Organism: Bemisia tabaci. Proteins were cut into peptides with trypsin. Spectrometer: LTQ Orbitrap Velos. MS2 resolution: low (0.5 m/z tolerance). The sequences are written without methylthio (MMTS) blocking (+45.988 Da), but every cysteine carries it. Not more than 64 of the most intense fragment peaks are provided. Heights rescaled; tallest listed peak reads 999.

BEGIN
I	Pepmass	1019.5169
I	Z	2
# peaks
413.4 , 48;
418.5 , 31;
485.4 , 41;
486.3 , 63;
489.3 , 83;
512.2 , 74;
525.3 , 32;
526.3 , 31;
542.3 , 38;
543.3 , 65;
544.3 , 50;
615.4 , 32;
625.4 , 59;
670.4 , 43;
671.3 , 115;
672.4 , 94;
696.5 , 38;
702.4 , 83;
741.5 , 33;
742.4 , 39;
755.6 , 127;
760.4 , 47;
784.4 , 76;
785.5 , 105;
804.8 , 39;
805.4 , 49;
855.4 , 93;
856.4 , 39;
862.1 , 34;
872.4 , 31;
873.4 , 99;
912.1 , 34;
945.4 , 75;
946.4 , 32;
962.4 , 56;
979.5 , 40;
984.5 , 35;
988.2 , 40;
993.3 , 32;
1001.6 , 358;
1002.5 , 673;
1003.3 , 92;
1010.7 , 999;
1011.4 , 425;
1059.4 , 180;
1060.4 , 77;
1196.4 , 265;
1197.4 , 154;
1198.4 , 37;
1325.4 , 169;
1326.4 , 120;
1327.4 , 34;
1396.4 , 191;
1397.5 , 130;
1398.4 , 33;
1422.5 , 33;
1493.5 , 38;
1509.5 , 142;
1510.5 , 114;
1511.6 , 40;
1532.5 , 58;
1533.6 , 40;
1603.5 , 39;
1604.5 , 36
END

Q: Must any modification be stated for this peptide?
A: The answer is no.

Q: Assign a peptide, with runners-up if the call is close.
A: QSTLVLAEHNNENVAAATR - high, 99%

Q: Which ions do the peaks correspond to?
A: y5 (489.3), b5-NH3 (512.2), b6-NH3 (625.4), y7 (702.4), y14++ (755.6), y15++ (804.8), y9 (945.4), y9 isotope (946.4), b9-NH3 (962.4), b9 (979.5), prec-H2O++ (1010.7), prec-NH3++ (1011.4), y10 (1059.4), y10 isotope (1060.4), y11 (1196.4), y11 isotope (1197.4), y12 (1325.4), y12 isotope (1326.4), y13 (1396.4), y13 isotope (1397.5), y14 (1509.5), y14 isotope (1510.5), b14-NH3 (1532.5), b14-NH3 isotope (1533.6), b15-NH3 (1603.5), b15-NH3 isotope (1604.5)

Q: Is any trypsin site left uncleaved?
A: It has none.

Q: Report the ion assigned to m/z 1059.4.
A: Peak m/z 1059.4 -> y10: the last 10 residues (NNENVAAATR), charge 1+.

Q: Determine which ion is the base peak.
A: The peak at m/z 1010.7 is the ion prec-H2O++, which here means the whole peptide after loss of water.